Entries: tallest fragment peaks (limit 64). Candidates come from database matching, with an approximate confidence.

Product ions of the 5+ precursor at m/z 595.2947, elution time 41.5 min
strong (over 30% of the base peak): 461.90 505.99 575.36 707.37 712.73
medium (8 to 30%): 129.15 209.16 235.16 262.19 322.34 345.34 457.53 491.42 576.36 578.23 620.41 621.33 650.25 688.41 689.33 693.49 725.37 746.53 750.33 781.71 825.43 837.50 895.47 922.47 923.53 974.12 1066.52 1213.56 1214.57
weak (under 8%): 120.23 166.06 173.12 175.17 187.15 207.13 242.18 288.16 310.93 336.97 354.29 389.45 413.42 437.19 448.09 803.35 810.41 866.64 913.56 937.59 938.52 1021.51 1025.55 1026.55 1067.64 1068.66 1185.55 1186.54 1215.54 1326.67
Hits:
1) AHLDNSSLGMSQPRPSPGAFPHLPSESR 99%
Formula: C127H198N40O41S | Calculated mass: 2971.4359 Da | Precursor mass error: +0.4 ppm | Matched intensity: 59% | Bond coverage: 14 of 27 | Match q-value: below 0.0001 | From protein: Rho GTPase-activating protein 23 (Arhgap23, Q69ZH9) | Protein positions: 238-265 | Measured neutral mass: 2971.437 Da | Order taken from the database: A1-H2, N5-S7, S11-Q12, P13-F20, P24-E26
What each peak is:
* 120.23 = imm. F
* 175.17 = y1
* 209.16 = b2
* 262.19 = y2
* 288.16 = y5++
* 322.34 = b3
* 413.42 = y7++
* 437.19 = b4
* 461.90 = y8++
* 575.36 = y5
* 576.36 = y5 isotope
* 578.23 = y16+++
* 620.41 = b6-H2O
* 688.41 = y6
* 693.49 = y19+++
* 707.37 = b7-H2O
* 712.73 = y20+++
* 725.37 = b7
* 750.33 = y21+++
* 810.41 = a8
* 825.43 = y7
* 866.64 = y16++
* 895.47 = b9
* 922.47 = y8
* 923.53 = y8 isotope
* 974.12 = y18++
* 1026.55 = b10
* 1213.56 = a12

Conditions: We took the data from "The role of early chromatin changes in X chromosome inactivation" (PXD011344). Sample species: Mus musculus. Experimental condition: strain: TX1072 female embryonic stem cell line or derived clone; material: embryonic stem cell nuclear extract; extract: anti-FLAG immunoprecipitation, on-bead digest. The protease here was trypsin. Spectra were acquired by HCD fragmentation; the instrument was Orbitrap Fusion. Expect fragment mass errors of up to 0.5 m/z.